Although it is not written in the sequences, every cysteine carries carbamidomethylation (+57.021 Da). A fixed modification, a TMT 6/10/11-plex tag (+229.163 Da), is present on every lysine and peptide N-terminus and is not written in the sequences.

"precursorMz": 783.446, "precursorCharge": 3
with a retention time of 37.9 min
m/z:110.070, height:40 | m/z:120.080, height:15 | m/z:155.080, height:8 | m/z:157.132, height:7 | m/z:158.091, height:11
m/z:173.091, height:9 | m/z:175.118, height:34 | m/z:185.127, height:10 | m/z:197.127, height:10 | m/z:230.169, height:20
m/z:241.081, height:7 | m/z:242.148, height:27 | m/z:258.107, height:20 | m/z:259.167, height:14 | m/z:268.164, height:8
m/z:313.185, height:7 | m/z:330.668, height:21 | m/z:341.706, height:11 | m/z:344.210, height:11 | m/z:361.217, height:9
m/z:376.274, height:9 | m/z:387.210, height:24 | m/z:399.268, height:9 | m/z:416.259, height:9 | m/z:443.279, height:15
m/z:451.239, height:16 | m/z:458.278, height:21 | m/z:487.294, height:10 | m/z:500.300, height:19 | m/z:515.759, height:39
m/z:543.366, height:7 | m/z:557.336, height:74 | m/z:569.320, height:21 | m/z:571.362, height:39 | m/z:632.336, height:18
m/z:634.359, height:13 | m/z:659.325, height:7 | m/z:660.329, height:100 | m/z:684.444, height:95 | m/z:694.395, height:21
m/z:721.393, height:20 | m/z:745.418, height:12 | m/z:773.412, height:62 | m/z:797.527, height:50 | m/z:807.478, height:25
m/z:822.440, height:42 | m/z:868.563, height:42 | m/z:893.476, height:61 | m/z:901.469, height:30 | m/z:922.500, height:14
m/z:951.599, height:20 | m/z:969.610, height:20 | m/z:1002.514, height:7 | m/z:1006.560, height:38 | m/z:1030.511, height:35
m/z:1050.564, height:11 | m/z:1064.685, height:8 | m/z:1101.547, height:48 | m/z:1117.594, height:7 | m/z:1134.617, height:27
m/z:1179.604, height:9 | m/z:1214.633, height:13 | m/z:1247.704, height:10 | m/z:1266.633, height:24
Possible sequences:
#1 VELLLATISEQDLHPVSVR, probability 0.99
Formula: C102[13C]4H179N26[15N]O32 | Theoretical neutral mass: 2347.3314 Da | Matched intensity: 39% | Bonds covered: 15 of 18 | Observed mass: 2347.316 Da
Peak labels:
imm(H): 110.07
y1-NH3: 158.09
y1: 175.12
intact tag: 230.17
y3: 361.22
b2: 458.28
a3: 543.37
y5: 557.34
b3: 571.36
b4: 684.44
y6: 694.40
b5: 797.53
y7: 807.48
b6: 868.56
y8: 922.50
b7-H2O: 951.60
b7: 969.61
y9: 1050.56
b8-H2O: 1064.69
y10: 1179.60
y11: 1266.63

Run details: The proteins underwent trypsin digestion. Precursors were fragmented using HCD.